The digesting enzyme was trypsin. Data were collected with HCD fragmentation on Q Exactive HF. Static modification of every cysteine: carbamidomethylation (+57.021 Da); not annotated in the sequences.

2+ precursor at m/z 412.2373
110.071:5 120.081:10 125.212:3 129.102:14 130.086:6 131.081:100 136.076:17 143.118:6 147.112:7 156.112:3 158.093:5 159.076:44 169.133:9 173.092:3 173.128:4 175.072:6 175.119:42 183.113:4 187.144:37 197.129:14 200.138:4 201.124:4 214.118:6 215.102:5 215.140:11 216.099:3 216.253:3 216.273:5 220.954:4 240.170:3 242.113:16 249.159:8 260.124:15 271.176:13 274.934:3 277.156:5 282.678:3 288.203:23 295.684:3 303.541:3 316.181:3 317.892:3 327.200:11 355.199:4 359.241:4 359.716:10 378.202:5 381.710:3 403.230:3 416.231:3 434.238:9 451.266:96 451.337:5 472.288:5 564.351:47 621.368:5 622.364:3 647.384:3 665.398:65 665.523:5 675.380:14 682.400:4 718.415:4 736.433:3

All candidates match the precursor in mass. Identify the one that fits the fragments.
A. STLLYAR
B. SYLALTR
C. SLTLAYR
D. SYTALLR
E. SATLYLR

E. Matched b and y ions by option: 2 for A, 2 for B, 3 for C, 3 for D and 9 for E.

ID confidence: 0.99
Ion assignments: 131.081: a2, 451.266: y3, 665.398: y5, 564.351: y4, 159.076: b2, 175.119: y1, 187.144: internal TL-CO, 288.203: y2, 136.076: immonium Y, 242.113: b3-H2O, 260.124: b3, 197.129: internal TL-H2O, 271.176: y2-NH3, 215.140: internal TL, 359.716: y6-H2O^2+, 434.238: y3-NH3, 249.159: internal LY-CO, 158.093: y1-NH3, 277.156: internal LY, 378.202: internal TLY, 355.199: b4-H2O, 282.678: y4^2+, 736.433: y6, 403.230: precursor-H2O^2+, 647.384: y5-H2O, 173.092: internal AT